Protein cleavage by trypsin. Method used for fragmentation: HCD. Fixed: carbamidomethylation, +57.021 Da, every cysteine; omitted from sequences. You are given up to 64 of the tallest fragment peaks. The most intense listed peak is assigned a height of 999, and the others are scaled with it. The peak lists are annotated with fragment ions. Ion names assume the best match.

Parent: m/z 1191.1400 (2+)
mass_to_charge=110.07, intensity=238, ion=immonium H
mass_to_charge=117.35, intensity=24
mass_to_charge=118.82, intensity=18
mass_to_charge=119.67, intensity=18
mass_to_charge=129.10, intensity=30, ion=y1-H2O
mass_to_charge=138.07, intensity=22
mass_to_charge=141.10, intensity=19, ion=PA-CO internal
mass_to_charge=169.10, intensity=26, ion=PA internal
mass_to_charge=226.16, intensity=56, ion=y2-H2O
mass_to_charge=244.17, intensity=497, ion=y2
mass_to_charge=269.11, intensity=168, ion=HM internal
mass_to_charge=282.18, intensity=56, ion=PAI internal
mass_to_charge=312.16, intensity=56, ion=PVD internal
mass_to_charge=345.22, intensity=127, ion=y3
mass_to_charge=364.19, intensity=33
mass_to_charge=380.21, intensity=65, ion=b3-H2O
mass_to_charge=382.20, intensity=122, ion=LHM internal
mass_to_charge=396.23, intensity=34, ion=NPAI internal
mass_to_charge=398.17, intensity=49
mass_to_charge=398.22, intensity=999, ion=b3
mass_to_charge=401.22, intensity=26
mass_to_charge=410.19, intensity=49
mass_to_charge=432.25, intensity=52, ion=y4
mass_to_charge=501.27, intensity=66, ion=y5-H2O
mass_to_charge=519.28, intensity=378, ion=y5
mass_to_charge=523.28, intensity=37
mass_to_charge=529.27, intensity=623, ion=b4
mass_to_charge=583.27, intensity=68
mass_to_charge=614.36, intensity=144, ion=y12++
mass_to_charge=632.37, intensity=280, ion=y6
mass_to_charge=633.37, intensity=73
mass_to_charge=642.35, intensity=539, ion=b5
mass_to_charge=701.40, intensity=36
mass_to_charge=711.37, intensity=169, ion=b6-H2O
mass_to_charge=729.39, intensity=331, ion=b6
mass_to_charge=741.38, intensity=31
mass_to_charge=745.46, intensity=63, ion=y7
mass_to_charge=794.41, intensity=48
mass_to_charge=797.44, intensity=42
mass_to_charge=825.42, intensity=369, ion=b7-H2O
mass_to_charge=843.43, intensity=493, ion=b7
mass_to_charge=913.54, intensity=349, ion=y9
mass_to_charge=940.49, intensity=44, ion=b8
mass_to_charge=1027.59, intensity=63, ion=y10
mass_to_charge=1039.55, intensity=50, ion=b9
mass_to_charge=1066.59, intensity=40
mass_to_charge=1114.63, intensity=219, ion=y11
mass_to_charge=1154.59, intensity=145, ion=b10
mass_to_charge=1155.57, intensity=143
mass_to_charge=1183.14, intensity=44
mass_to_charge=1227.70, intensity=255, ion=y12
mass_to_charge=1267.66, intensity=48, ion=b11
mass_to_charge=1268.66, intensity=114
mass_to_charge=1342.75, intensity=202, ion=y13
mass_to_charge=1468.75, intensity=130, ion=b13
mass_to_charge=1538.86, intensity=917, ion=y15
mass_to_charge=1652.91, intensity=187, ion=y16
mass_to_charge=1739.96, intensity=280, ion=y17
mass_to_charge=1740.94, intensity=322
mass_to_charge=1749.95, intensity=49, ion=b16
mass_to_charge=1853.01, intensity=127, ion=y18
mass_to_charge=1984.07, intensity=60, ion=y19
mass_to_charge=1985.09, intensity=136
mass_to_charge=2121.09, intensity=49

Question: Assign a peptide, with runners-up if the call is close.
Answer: FLHMLSNPVDLSNPAIISSTPK
Match probability: 0.99

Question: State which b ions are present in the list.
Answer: b3, b4, b5, b6, b7, b8, b9, b10, b11, b13 and b16.

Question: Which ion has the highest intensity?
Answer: The peak at m/z 398.22 is the ion b3, which here means the first 3 residues (FLH), charge 1+.

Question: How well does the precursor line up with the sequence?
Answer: The theoretical value, m/z 1191.1303, yields a relative error of +8.1 ppm.